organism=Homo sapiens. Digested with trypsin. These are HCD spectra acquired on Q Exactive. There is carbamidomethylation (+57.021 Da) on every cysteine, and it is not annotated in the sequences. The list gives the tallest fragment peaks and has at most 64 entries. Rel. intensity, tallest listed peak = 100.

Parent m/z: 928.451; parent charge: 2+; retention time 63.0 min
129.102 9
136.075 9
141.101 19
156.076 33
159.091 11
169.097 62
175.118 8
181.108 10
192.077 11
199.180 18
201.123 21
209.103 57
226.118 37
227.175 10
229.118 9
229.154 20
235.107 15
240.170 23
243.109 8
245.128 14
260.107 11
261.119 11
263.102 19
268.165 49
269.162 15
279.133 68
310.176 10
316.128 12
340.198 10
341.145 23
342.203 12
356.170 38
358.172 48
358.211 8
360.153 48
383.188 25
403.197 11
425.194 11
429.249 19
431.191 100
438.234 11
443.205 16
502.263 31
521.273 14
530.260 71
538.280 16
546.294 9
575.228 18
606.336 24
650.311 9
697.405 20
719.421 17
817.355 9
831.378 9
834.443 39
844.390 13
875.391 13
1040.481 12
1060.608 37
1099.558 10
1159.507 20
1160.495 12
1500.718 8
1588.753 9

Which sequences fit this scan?
#1 AHFSISNSAEDPFIAIH (prob. 99%)

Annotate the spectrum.
156.076 -> y1, 181.108 -> a2, 209.103 -> b2, 269.162 -> y2, 340.198 -> y3, 356.170 -> b3, 425.194 -> b4-H2O, 443.205 -> b4, 538.280 -> b5-H2O, 697.405 -> y6, 844.390 -> b8, 1099.558 -> y10, 1159.507 -> b11, 1500.718 -> y14